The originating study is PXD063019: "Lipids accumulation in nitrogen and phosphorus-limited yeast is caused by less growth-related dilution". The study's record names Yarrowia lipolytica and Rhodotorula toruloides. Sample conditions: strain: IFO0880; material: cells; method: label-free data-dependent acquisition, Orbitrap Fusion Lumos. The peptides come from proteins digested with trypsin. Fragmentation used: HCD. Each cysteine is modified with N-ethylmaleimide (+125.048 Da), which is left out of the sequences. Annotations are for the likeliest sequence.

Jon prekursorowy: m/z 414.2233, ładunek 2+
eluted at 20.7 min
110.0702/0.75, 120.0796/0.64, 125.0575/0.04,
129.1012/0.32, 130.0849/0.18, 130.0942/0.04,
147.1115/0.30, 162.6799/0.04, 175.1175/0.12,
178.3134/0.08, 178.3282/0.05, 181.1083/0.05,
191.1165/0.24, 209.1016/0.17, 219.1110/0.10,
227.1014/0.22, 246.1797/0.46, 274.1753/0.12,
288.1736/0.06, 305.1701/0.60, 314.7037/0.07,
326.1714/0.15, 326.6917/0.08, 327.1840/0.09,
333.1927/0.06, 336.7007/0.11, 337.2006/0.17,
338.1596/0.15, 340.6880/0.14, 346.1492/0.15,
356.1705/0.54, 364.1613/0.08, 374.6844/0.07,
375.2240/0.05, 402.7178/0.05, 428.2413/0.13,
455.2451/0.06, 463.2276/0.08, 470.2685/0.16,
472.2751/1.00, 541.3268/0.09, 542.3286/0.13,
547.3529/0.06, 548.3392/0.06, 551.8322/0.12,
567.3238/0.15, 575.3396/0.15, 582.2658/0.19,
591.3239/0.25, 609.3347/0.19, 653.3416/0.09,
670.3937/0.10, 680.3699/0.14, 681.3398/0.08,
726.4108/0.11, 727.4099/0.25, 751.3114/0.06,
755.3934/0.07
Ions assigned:
- 472.2751: y4
- 110.0702: imm. H
- 120.0796: imm. F
- 305.1701: y5^2
- 356.1705: b3
- 246.1797: y2
- 129.1012: y1-H2O
- 147.1115: y1
- 591.3239: y5-H2O
- 191.1165: a2
- 227.1014: int(PE)
- 582.2658: b5
- 609.3347: y5
- 130.0849: y1-NH3
- 209.1016: int(AH)
- 326.1714: int(PEV)
- 346.1492: int(HPE-H2O)
- 338.1596: b3-H2O
- 680.3699: y6
- 340.6880: y6^2
- 219.1110: b2
- 653.3416: a6
- 463.2276: int(HPEV)
- 364.1613: int(HPE)
- 681.3398: b6
- 455.2451: y4-NH3
- 375.2240: y3
- 181.1083: int(AH-CO)
Peptide call: FAHPEVK [secure, 99%]
Mods: none
Bonds covered: 6 of 6
Protein: Eukaryotic translation initiation factor 3 subunit B (PRT1, A0A0K3CEB3)
Residues: 220-226
Species: Rhodotorula toruloides
Precursor neutral mass: 826.432 Da